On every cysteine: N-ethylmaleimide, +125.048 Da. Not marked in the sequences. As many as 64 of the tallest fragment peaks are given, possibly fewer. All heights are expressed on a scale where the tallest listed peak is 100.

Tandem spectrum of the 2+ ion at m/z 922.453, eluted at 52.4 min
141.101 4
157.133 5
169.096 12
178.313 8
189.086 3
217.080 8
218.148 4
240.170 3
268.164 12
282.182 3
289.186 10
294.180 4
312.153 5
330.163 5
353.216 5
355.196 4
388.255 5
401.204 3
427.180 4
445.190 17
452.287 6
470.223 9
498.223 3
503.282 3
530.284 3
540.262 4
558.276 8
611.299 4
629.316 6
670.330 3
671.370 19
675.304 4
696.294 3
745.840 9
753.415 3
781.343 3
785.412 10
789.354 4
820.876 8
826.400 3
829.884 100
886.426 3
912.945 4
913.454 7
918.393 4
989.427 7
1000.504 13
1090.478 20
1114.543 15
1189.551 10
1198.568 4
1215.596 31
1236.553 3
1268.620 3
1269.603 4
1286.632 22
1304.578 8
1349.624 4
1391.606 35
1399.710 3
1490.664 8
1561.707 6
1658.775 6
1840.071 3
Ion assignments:
218.148	y2 +AK
289.186	y3 +A
388.255	y4 +V
503.282	y5 +D
671.370	y7 +PA
785.412	y8 +N
1000.504	y10 +SQ
1114.543	y11 +N
1215.596	y12 +T
1286.632	y13 +A
1399.710	y14 +L
217.080	b2 +DT
330.163	b3 +L
445.190	b4 +D
558.276	b5 +L
629.316	b6 +A
1198.568	y12-NH3
1268.620	y13-H2O
1269.603	y13-NH3
312.153	b3-H2O
427.180	b4-H2O
540.262	b5-H2O
611.299	b6-H2O
826.400	b8-H2O
189.086	a2
530.284	a5
913.454	parent-H2O++
401.204	int(DLAT)
Putative peptide: DTLDLATNSQNPADVAAK
How sure: 99%
Molecular formula: C76H126N22O31; Theoretical neutral mass: 1842.8959 Da; Matched intensity: 41%; Bonds covered: 13 of 17; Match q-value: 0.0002

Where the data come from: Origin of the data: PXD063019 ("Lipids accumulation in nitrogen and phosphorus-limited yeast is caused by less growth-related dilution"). The study's record names Yarrowia lipolytica and Rhodotorula toruloides. Conditions of this sample: strain: IFO0880; material: cells; method: label-free data-dependent acquisition, Orbitrap Fusion Lumos. The digesting enzyme was trypsin. Method used for fragmentation: HCD.